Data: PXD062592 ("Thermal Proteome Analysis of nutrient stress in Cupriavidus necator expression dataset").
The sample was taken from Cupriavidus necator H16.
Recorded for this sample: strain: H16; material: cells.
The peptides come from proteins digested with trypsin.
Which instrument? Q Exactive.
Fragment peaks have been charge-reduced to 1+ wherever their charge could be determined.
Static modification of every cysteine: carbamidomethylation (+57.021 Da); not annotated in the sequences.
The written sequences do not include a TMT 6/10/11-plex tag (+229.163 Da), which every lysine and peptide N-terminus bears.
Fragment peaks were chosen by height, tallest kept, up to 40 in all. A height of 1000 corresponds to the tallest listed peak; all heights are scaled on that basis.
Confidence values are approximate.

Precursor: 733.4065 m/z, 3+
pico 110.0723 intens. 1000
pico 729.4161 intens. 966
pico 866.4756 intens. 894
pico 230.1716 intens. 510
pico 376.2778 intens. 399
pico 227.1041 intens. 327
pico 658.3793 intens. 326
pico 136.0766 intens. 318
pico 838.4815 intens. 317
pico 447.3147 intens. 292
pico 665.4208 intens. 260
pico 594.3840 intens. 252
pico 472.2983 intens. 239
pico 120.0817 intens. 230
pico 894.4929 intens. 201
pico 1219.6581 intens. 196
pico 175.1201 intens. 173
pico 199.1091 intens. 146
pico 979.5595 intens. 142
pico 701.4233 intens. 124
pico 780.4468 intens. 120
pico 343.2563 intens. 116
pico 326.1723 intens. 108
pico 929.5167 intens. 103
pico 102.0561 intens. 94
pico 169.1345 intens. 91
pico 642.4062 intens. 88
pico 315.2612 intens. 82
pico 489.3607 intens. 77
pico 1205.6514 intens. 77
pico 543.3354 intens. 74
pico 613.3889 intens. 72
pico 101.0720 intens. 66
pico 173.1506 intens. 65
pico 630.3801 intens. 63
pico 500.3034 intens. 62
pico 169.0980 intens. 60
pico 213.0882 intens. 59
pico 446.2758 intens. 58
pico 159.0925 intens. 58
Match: IEWAHLPEVNDAFAK (prob. 99%)
Modified residues: only the fixed ones
Chemical formula: C97[13C]8H158N22[15N]2O27
Theoretical neutral mass: 2197.1937 Da
Error: +1.8 ppm
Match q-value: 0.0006
Precursor neutral mass: 2197.198 Da
Labelled peaks:
376.2778 → y1
447.3147 → y2
594.3840 → y3
665.4208 → y4
780.4468 → y5
894.4929 → y6
1219.6581 → y9
343.2563 → b1
472.2983 → b2
658.3793 → b3
729.4161 → b4
866.4756 → b5
979.5595 → b6
1205.6514 → b8
315.2612 → a1
630.3801 → a3
701.4233 → a4
838.4815 → a5
199.1091 → int. PE-CO
227.1041 → int. PE
326.1723 → int. PEV
102.0561 → immonium E
110.0723 → immonium H
120.0817 → immonium F
159.0925 → immonium W
230.1716 → whole tag